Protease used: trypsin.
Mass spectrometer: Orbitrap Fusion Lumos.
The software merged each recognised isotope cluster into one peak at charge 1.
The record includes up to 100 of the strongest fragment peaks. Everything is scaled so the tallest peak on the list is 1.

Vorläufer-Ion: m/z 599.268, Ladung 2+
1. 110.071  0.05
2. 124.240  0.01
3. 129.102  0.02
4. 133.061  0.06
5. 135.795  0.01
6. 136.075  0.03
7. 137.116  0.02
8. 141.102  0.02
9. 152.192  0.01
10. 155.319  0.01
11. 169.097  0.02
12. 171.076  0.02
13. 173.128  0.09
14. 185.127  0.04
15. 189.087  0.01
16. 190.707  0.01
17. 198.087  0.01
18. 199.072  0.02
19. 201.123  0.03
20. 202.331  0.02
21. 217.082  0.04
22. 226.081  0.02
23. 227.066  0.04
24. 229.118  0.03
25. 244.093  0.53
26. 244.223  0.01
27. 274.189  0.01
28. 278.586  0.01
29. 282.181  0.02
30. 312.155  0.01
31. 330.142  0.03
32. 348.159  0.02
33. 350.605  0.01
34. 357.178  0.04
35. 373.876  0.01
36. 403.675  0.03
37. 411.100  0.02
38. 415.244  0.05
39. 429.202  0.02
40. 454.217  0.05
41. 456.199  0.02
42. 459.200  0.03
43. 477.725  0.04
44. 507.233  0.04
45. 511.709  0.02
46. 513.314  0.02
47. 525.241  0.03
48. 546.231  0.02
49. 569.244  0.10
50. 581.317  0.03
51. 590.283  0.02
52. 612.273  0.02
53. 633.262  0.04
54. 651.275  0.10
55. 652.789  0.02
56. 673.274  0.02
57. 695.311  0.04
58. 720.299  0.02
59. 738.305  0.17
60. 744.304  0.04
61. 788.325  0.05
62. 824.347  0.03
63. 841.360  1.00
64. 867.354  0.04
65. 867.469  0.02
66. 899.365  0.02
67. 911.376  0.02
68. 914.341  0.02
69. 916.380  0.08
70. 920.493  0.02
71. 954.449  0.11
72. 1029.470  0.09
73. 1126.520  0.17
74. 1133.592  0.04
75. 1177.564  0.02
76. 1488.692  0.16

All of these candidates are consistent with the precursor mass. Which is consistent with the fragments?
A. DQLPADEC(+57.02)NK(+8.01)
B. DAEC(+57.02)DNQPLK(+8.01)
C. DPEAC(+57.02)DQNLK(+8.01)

A. Matched b and y ions per candidate: 8 for A, 0 for B and 0 for C.

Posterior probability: 99%
Fragment assignments: {"429.202": "y3", "673.274": "y5", "744.304": "y6", "841.360": "y7", "954.449": "y8", "477.725": "y8^2", "244.093": "b2", "357.178": "b3", "137.116": "y1-H2O", "824.347": "y7-NH3", "226.081": "b2-H2O", "227.066": "b2-NH3", "141.102": "internal-PA-CO", "169.097": "internal-PA", "282.181": "internal-LPA"}